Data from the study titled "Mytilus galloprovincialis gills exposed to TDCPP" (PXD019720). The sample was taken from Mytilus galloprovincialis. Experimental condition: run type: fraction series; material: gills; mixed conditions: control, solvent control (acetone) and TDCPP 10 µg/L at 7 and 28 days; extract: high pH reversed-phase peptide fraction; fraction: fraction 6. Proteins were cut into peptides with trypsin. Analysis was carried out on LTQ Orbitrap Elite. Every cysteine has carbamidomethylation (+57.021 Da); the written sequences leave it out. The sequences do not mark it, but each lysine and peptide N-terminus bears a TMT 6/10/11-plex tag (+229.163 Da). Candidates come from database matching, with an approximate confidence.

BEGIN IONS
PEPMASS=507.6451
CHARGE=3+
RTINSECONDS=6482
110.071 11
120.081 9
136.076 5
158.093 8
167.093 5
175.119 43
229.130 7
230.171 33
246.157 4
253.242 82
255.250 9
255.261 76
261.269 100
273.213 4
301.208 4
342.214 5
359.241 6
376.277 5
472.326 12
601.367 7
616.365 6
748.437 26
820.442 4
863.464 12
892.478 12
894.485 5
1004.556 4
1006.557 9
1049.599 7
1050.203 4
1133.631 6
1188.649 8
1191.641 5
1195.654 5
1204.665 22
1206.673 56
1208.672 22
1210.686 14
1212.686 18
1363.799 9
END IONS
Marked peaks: 175.119: y(1); 246.157: y(2); 359.241: y(3); 472.326: y(4); 601.367: y(5); 748.437: y(6); 863.464: y(7); 301.208: b(1); 1049.599: b(5); 158.093: y(1)-17; 229.130: y(2)-17; 342.214: y(3)-17; 273.213: a(1); 120.081: imm(F); 230.171: tag ion
Ranking:
* AKDFEILAR (high)
Modifications: only the fixed ones
Monoisotopic mass: 1519.9128 Da
Matched intensity: 27%
Residues whose order the peaks leave open: none